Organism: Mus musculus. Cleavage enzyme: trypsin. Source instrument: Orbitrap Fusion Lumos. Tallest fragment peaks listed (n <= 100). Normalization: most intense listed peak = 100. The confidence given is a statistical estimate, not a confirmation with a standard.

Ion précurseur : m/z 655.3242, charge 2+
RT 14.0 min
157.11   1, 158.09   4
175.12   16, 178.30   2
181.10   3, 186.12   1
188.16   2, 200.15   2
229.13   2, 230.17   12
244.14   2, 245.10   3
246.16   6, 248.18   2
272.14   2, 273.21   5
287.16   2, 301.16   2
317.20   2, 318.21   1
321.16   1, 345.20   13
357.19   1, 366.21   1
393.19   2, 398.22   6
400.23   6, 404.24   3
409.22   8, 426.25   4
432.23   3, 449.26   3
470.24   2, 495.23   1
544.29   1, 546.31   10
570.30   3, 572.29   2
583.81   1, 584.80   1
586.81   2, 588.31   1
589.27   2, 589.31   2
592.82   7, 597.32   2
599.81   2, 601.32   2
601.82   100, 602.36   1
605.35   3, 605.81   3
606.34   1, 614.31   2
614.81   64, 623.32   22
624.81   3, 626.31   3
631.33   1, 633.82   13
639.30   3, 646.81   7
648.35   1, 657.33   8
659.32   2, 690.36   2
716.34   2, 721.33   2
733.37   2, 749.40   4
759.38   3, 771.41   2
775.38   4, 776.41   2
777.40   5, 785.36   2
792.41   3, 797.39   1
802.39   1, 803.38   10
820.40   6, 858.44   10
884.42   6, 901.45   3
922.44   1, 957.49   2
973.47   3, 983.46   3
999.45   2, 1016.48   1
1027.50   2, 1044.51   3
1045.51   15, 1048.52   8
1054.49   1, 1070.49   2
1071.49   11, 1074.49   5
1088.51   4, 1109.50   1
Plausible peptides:
#1 (+229.16)-DSR(+0.98)SGSPM(+15.99)AR	60%
#2 (+229.16)-DSR(+0.98)SGSP(+15.99)MAR	5%
Neutral mass: 1308.634 Da
Peak annotations (top candidate):
623.32 → p-CH4SO²⁺
175.12 → y1
345.20 → b1
230.17 → intact tag
803.38 → b6-NH3
657.33 → y7-CH4SO
646.81 → p-NH3²⁺
246.16 → y2
820.40 → b6
426.25 → y4-CH4SO
158.09 → y1-NH3
570.30 → y6-CH4SO
404.24 → a2
792.41 → a6
432.23 → b2
901.45 → y9-CH4SO
229.13 → y2-NH3
733.37 → b5
317.20 → a1
716.34 → b5-NH3
572.29 → b3-NH3
659.32 → b4-NH3
721.33 → y7
589.31 → b3
802.39 → b6-H2O
157.11 → y1-H2O